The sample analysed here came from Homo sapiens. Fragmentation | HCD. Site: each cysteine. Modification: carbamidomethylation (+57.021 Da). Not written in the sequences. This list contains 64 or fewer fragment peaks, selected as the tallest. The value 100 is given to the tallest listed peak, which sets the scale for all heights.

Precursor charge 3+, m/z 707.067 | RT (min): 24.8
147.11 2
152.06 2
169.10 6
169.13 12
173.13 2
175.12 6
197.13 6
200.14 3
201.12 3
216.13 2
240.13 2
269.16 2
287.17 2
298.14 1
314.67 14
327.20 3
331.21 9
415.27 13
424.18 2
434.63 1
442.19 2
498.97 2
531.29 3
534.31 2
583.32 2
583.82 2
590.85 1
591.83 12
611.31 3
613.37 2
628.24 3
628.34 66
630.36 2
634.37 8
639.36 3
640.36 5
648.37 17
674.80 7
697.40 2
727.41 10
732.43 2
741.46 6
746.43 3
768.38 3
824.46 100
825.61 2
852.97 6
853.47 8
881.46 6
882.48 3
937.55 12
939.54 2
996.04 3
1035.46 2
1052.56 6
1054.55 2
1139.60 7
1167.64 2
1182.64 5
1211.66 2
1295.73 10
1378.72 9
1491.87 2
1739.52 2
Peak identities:
175.12  y1 +R
331.21  y3 +GV
531.29  y5 +AE
628.34  y6 +P
314.67  y6^2
727.41  y7 +V
824.46  y8 +P
937.55  y9 +L
1052.56  y10 +D
1139.60  y11 +S
1378.72  y14 +PAA
852.97  y17^2 +PTK
996.04  y20^2 +SAK
216.13  b2 +KS
287.17  b3 +A
415.27  b4 +K
613.37  b6 +PT
741.46  b7 +K
534.31  b11^2
1182.64  b12 +D
591.83  b12^2
1295.73  b13 +L
648.37  b13^2
746.43  b15^2 +PV
611.31  y6-NH3
269.16  b3-H2O
583.32  b12-NH3^2
639.36  b13-H2O^2
169.10  int PA
169.13  int PV-CO
197.13  int PV
200.14  int AK
240.13  int PAA
298.14  int PAE
327.20  int KPT
442.19  int PAASD
583.82  b12-NH3^2 M+1
853.47  y17^2 M+1
Proposed sequence: KSAKPTKPAASDLPVPAEGVR
Certainty: confident, 99%
Calculated monoisotopic mass: 2118.1797 Da | Intensity explained: 84% | Bonds covered: 15 of 20 | From protein: Caldesmon (CALD1, Q05682) | Taxon: Homo sapiens | Neutral mass: 2118.179 Da | Order not fixed by the main ion series: P5-T6, P8-A10, A17-E18, G19-V20